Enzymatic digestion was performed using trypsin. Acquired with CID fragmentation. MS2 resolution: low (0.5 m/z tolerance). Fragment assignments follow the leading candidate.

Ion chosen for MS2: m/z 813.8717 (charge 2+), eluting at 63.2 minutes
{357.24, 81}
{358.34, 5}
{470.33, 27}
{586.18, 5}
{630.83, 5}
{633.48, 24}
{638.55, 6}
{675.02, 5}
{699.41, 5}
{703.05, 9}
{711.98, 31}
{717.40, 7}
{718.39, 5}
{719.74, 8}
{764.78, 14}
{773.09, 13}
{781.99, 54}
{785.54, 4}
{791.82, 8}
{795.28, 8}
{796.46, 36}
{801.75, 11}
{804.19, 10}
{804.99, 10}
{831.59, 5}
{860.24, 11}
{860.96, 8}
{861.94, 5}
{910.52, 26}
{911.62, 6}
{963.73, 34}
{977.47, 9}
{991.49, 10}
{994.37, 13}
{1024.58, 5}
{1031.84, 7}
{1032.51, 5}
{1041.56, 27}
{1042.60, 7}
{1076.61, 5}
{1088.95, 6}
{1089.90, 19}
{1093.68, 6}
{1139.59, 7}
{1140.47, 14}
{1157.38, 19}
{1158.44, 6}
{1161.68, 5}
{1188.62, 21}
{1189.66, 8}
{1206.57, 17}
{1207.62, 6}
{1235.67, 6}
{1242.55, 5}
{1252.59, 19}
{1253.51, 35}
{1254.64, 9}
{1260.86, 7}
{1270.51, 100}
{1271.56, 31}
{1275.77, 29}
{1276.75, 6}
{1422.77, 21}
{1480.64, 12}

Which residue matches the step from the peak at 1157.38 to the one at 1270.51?
The two peaks differ by 113.13; this matches leucine or isoleucine (L/I), residue mass 113.08.

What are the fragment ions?
357.24 -> y3, 358.34 -> y3 iso1, 470.33 -> y4, 586.18 -> b5, 633.48 -> y5, 638.55 -> y10^2, 703.05 -> y11-H2O^2, 711.98 -> y11^2, 717.40 -> b6, 785.54 -> y12^2, 796.46 -> y6, 804.99 -> prec-H2O^2, 910.52 -> y7, 911.62 -> y7 iso1, 994.37 -> b8, 1024.58 -> y8-NH3, 1041.56 -> y8, 1042.60 -> y8 iso1, 1140.47 -> b9-NH3, 1157.38 -> b9, 1158.44 -> b9 iso1, 1188.62 -> y9, 1189.66 -> y9 iso1, 1242.55 -> a10, 1252.59 -> b10-H2O, 1253.51 -> b10-NH3, 1254.64 -> b10-NH3 iso1, 1270.51 -> b10, 1271.56 -> b10 iso1, 1275.77 -> y10, 1276.75 -> y10 iso1, 1422.77 -> y11, 1480.64 -> b12

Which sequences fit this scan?
- GM[+15.9949]FSM[+15.9949]MNYYLPLK (confidence 99%)